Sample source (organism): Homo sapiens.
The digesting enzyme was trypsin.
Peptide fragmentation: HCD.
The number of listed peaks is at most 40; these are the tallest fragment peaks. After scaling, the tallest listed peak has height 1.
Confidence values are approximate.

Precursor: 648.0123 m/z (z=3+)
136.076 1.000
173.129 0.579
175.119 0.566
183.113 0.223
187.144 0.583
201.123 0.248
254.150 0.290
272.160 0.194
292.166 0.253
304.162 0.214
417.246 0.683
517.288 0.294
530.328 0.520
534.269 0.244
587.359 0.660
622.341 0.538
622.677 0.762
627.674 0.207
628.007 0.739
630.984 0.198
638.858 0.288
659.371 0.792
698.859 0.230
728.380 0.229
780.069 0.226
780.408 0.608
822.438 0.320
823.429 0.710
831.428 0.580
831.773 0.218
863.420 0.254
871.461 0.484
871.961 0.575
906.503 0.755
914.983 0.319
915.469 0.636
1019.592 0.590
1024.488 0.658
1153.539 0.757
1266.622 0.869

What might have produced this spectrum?
#1 LSALYKLESDYEILER (high, 99%)

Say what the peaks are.
136.076 immonium Y | 173.129 a2 | 175.119 y1 | 183.113 b2-H2O | 201.123 b2 | 254.150 b3-H2O | 272.160 b3 | 292.166 internal YK | 304.162 y2 | 417.246 y3 | 530.328 y4 | 659.371 y5 | 822.438 y6 | 871.461 y14^2+ | 871.961 y14^2+ iso1 | 914.983 y15^2+ | 1024.488 y8 | 1153.539 y9 | 1266.622 y10

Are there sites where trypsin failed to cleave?
The number of missed sites is 1: after K6.